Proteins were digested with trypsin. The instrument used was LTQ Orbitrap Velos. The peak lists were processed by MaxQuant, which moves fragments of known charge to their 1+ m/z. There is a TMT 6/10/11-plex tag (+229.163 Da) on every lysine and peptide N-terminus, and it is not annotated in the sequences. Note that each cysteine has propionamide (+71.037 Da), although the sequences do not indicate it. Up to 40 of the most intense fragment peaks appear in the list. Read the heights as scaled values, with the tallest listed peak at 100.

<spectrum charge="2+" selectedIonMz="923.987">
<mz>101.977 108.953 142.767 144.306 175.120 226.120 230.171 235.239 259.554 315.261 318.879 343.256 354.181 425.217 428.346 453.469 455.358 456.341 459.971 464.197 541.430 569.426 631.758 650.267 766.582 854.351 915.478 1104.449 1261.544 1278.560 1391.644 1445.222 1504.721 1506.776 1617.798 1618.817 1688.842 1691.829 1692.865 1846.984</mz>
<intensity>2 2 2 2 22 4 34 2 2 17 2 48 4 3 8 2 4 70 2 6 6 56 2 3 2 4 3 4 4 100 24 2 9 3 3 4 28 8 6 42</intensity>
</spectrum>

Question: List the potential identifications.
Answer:
#1 LLLPQQAGFGECDR [confident]

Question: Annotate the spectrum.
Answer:
y1: 175.120
internal PQ: 226.120
cleaved tag: 230.171
a1: 315.261
b1: 343.256
internal PQQ: 354.181
internal PQQA: 425.217
a2: 428.346
b2: 456.341
y3: 464.197
a3: 541.430
b3: 569.426
y7: 854.351
parent-NH3++: 915.478
y11-NH3: 1261.544
y11: 1278.560
y12: 1391.644
y13: 1504.721
parent: 1846.984

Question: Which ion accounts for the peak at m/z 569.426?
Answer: The ion b3 gives the peak at m/z 569.426; it corresponds to the first 3 residues (LLL), charge 1+.